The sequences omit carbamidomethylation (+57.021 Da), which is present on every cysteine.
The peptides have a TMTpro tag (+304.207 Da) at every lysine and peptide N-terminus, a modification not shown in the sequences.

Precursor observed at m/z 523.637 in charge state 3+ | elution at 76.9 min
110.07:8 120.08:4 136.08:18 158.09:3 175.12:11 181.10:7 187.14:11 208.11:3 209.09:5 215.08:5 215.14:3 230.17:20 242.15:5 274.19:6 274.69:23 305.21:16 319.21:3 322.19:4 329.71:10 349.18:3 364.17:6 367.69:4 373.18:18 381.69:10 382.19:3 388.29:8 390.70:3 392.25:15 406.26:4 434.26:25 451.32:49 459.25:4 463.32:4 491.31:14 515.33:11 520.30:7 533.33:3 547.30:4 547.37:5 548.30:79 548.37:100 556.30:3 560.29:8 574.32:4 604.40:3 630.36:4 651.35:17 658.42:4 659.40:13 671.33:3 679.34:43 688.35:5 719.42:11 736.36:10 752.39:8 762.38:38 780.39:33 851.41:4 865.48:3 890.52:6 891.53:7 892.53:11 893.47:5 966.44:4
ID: ENMTLQPK [99%]
Molecular formula: C56[13C]14H119N13[15N]4O20S
Monoisotopic mass: 1567.8889 Da
Matched intensity: 62%
Precursor neutral mass: 1567.889 Da
Residues the ladder does not order: none
Peaks accounted for:
110.07 8 none
120.08 4 none
136.08 18 none
158.09 3 none
175.12 11 none
181.10 7 none
187.14 11 internal TL-CO
208.11 3 none
209.09 5 none
215.08 5 none
215.14 3 internal TL
230.17 20 none
242.15 5 internal LQ
274.19 6 none
274.69 23 y_2^2+
305.21 16 intact tag
319.21 3 none
322.19 4 none
329.71 10 none
349.18 3 none
364.17 6 none
367.69 4 none
373.18 18 none
381.69 10 none
382.19 3 none
388.29 8 none
390.70 3 none
392.25 15 none
406.26 4 a_1
434.26 25 b_1
451.32 49 y_1
459.25 4 none
463.32 4 none
491.31 14 none
515.33 11 none
520.30 7 a_2
533.33 3 none
547.30 4 none
547.37 5 none
548.30 79 b_2
548.37 100 y_2
556.30 3 none
560.29 8 none
574.32 4 none
604.40 3 none
630.36 4 none
651.35 17 a_3
658.42 4 y_3-H2O
659.40 13 y_3-NH3
671.33 3 none
679.34 43 b_3
688.35 5 none
719.42 11 none
736.36 10 none
752.39 8 a_4
762.38 38 b_4-H2O
780.39 33 b_4
851.41 4 none
865.48 3 a_5
890.52 6 none
891.53 7 none
892.53 11 none
893.47 5 b_5
966.44 4 none
Probable co-eluting peptide: SVIDYQTHFR, 3+, precursor 523.95. Ions: y_1 = 175.12, y_2 = 322.19, y_3 = 459.25, b_2 = 491.31, y_4 = 560.29, b_3 = 604.40, y_5 = 688.35, b_4 = 719.42, y_6 = 851.41, y_7 = 966.44

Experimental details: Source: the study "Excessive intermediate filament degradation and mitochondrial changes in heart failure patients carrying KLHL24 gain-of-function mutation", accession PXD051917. organism=Homo sapiens. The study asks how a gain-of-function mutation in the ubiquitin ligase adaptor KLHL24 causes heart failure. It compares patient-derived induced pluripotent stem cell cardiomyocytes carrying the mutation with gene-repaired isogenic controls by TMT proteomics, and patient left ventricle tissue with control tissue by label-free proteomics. For digestion, trypsin was used. The spectra come from Orbitrap Exploris 480, and fragmentation was by HCD.